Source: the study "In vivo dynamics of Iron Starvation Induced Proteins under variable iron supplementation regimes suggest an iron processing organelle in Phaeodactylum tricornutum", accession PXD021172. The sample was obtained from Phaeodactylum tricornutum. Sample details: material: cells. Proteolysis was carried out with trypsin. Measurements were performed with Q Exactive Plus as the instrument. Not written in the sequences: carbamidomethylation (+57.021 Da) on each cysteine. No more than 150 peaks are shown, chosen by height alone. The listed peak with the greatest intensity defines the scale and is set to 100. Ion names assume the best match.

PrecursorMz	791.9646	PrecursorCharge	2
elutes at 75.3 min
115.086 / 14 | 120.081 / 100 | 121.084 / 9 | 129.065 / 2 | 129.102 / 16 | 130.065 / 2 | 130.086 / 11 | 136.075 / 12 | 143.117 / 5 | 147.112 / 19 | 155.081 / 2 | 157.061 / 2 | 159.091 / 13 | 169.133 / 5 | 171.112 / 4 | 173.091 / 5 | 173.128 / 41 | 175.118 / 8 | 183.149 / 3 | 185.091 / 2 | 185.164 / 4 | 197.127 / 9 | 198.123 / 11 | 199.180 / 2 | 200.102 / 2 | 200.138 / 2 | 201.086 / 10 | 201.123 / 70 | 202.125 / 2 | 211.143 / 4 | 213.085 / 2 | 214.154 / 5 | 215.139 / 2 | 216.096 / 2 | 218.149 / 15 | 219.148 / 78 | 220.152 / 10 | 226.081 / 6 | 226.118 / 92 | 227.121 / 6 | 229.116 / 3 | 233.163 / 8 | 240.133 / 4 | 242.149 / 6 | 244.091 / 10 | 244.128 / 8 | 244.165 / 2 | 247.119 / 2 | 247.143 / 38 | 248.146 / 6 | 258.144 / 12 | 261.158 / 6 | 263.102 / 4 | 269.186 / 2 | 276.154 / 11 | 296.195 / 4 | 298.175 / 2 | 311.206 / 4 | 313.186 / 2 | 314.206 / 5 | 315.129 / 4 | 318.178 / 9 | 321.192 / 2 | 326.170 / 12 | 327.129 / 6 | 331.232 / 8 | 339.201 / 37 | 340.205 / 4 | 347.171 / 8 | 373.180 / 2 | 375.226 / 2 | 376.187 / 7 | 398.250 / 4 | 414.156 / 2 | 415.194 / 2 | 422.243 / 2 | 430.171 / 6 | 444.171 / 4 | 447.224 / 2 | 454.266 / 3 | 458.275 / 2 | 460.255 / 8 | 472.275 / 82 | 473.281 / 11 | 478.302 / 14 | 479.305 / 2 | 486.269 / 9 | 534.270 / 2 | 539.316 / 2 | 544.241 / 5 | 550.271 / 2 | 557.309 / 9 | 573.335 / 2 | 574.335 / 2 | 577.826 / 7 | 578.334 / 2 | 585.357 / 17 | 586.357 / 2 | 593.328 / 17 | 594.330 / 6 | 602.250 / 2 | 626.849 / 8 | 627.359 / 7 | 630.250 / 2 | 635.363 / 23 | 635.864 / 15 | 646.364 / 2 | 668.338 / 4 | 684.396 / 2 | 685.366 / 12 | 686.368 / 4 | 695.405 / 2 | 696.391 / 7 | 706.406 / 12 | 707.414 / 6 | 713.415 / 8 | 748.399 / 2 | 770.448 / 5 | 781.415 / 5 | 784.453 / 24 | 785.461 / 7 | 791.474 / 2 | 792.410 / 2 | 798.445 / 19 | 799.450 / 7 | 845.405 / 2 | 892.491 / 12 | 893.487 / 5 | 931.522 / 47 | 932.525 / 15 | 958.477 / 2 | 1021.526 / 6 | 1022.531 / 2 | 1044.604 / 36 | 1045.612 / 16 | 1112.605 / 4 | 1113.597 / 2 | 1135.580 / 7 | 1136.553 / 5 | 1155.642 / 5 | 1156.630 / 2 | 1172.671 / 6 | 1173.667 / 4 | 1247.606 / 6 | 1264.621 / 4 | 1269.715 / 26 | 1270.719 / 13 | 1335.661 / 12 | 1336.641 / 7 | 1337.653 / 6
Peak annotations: 120.081 imm. F, 226.118 internal PQ, 472.275 y4, 201.123 b2, 931.522 y8, 173.128 a2, 339.201 internal LPQ, 1044.604 y9, 1269.715 y11, 784.453 y7, 635.363 y11^2, 147.112 y1, 585.357 y5, 1045.612 y9 13C, 129.102 y1-18, 932.525 y8 13C, 635.864 y11^2 13C, 1270.719 y11 13C, 258.144 y2-18, 685.366 internal PQIFAQ, 326.170 internal PVE, 276.154 y2, 198.123 internal PQ-28, 473.281 y4 13C, 130.086 y1-17, 197.127 internal PV, 486.269 internal PQIF, 557.309 internal PQIFA, 121.084 imm. F 13C, 233.163 internal IF-28, 713.415 y6, 626.849 y11-17^2, 460.255 internal QIFA, 347.171 internal FAQ, 785.461 y7 13C, 577.826 y10-18^2, 696.391 y6-17, 1172.671 y10, 261.158 internal IF, 227.121 internal PQ 13C, 242.149 internal QI, 214.154 internal QI-28, 314.206 b3, 1155.642 y10-17, 169.133 internal PV-28, 211.143 internal LP, 686.368 internal PQIFAQ 13C, 1173.667 y10 13C, 340.205 internal LPQ 13C, 296.195 b3-18, 229.116 internal VE, 454.266 y4-18, 183.149 internal LP-28, 586.357 y5 13C, 200.102 internal AQ, 539.316 b5, 313.186 internal AQL, 202.125 b2 13C, 375.226 y3, 695.405 y6-18
Best match: SLLPQIFAQLPVEK
Estimated confidence: confident, 99%
Could also be: nothing close
Molecular formula: C75H123N17O20
Error: +1.0 ppm
Intensity explained: 63%
Bond coverage: 12 of 13
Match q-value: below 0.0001
Protein: ABC transporter domain-containing protein (PHATRDRAFT_27838, B7G0T6)
Residues: 112-125
Organism: Phaeodactylum tricornutum
Precursor neutral mass: 1581.915 Da
Looks chimeric with: FVAENEWIDFLAK [z=2] - 218.149 y2, 247.143 b2, 318.178 b3, 331.232 y3, 447.224 b4, 478.302 y4, 593.328 y5, 706.406 y6, 892.491 y7, 1021.526 y8, 1135.580 y9, 1264.621 y10, 1335.661 y11